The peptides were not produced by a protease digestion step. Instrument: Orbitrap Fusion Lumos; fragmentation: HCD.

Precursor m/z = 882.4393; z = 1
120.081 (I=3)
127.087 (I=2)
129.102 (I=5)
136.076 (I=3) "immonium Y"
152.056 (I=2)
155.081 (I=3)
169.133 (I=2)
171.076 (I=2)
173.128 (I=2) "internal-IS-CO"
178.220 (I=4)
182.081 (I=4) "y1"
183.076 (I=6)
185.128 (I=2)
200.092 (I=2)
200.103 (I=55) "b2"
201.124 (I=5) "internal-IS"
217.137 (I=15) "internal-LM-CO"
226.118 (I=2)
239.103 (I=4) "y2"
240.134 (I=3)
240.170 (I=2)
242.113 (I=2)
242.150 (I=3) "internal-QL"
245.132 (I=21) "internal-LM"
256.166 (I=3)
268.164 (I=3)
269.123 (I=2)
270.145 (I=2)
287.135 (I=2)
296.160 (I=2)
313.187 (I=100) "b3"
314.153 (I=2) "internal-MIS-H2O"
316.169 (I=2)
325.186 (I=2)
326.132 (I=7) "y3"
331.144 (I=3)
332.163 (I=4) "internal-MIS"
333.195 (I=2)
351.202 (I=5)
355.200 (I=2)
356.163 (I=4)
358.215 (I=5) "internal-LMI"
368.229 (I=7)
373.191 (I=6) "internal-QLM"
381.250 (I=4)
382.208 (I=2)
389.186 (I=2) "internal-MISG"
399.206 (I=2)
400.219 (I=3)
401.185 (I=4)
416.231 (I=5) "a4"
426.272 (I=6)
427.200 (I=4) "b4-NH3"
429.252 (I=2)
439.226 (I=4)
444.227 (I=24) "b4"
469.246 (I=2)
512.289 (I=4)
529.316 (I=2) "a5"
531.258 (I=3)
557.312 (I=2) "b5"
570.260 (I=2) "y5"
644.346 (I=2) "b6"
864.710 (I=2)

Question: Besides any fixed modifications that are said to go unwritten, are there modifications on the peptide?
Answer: Modifications to report: none.

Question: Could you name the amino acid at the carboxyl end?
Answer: Tyrosine (Y).

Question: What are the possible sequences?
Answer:
  AQLMISGY | 99%

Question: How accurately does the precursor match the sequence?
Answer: The theoretical m/z is 882.4390, which gives an error of +0.4 ppm.

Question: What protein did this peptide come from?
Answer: Solute carrier organic anion transporter family member 2B1 (SLCO2B1, O94956), residues 61 to 68.

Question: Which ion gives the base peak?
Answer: m/z 313.187 = b3; the first 3 residues (AQL), charge 1+.